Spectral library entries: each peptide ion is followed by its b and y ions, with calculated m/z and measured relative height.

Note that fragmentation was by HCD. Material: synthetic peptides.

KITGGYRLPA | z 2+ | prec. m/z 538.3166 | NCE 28
187.108	7	y2
242.186	14	b2
343.234	4	b3
417.727	2	y8++
445.266	2	b8++
493.793	2	b9++
619.356	2	y5
676.378	4	y6
733.399	20	y7
776.441	1	b7
834.447	100	y8
889.525	3	b8
947.531	26	y9

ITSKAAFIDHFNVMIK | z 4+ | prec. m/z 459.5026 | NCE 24
147.113	5	y1
215.139	4	b2
260.197	2	y2
444.742	3	y7++
502.255	3	y8++
511.946	6	y13+++
540.957	23	y14+++
558.797	4	y9++
574.640	100	y15+++
604.349	4	y5
632.331	4	y10++
667.850	6	y11++
673.349	1	b12++
703.368	18	y12++
719.409	2	b7
722.883	2	b13++
751.417	4	y6
767.416	3	y13++

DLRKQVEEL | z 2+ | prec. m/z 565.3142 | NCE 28
132.102	18	y1
229.118	18	b2
261.145	9	y2
370.724	9	b6++
385.219	9	b3
435.246	36	b7++
499.767	100	b8++
507.801	91	y8++
513.314	9	b4
641.373	27	b5
740.441	36	b6
869.484	64	b7
998.527	18	b8

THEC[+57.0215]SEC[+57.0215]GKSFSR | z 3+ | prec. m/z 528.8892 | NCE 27
175.119	2	y1
239.114	37	b2
312.677	1	y5++
341.188	3	y6++
368.156	8	b3
409.219	3	y3
421.203	12	y7++
485.724	2	y8++
496.251	17	y4
545.208	1	b9++
609.255	23	y10++
615.219	2	b5
624.346	3	y5
673.777	100	y11++
681.368	6	y6
742.306	2	y12++
744.262	7	b6
841.398	3	y7
904.292	2	b7
961.314	3	b8
1057.473	2	y9

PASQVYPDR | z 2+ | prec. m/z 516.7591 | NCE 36
169.097	53	b2
175.119	49	y1
256.129	17	b3
290.146	3	y2
384.188	17	b4
387.199	39	y3
483.256	6	b5
550.262	61	y4
646.320	1	b6
649.330	52	y5
777.389	21	y6
864.421	100	y7
935.458	65	y8

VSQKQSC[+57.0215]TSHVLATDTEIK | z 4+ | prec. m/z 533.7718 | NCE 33
147.113	47	y1
187.108	31	b2
260.197	65	y2
389.239	7	y3
414.868	2	b11+++
490.287	45	y4
563.809	11	y10++
572.264	48	b10++
605.314	21	y5
606.640	18	y16+++
621.798	11	b11++
649.326	3	y17+++
657.849	12	y12++
658.352	7	b6
678.340	66	b12++
706.362	46	y6
713.859	4	b13++
737.864	8	y13++
777.399	68	y7
781.380	32	y14++
845.409	31	y15++
890.483	100	y8
909.457	34	y16++
989.551	30	y9
1006.462	4	b9
1126.610	7	y10

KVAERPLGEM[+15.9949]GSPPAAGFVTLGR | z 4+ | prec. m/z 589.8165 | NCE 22
232.140	14	y2
273.174	11	y5++
345.224	19	y3
346.708	14	y6++
375.219	9	y7++
410.737	10	y8++
424.552	6	b12+++
446.272	98	y4
456.903	11	b13+++
489.254	7	b14+++
494.782	1	y10++
512.933	10	b15+++
536.612	22	b16+++
543.309	29	y11++
545.341	77	y5
555.619	51	b17+++
564.298	1	b10++
592.808	2	b11++
604.642	19	b18+++
636.324	44	b12++
637.665	8	b19+++
671.347	8	b20+++
684.851	6	b13++
692.409	19	y6
749.430	36	y7
768.896	50	b15++
804.414	31	b16++
820.468	11	y8
832.925	100	b17++
891.505	5	y9
906.459	38	b18++
955.993	2	b19++
988.557	5	y10
1085.610	1	y11

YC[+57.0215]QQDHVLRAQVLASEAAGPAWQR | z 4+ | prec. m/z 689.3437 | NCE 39
175.119	63	y1
245.132	4	y3++
303.178	22	y2
324.101	16	b2
329.177	37	y5++
357.688	9	y6++
489.257	54	y3
500.246	11	b12+++
560.294	69	y4
600.783	16	b9++
636.301	14	b10++
657.347	98	y5
695.245	7	b5
700.330	89	b11++
714.368	100	y6
749.865	69	b12++
785.405	46	y7
806.407	40	b13++
832.304	8	b6
841.925	23	b14++
856.442	20	y8
885.441	14	b15++
931.373	7	b7
949.963	9	b16++
985.485	5	y9
1044.457	12	b8

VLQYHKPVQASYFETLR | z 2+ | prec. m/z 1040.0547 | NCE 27
175.119	3	y1
341.218	11	b3
389.251	5	y3
504.282	5	b4
518.293	2	y4
641.341	27	b5
719.888	2	y12++
769.436	59	b6
788.418	9	y13++
828.425	2	y6
869.949	8	y14++
915.457	3	y7
933.979	6	y15++
986.494	3	y8
1093.615	2	b9
1114.553	3	y9
1164.652	2	b10
1213.621	2	y10
1310.674	100	y11
1438.769	20	y12
1575.828	7	y13
1738.891	2	y14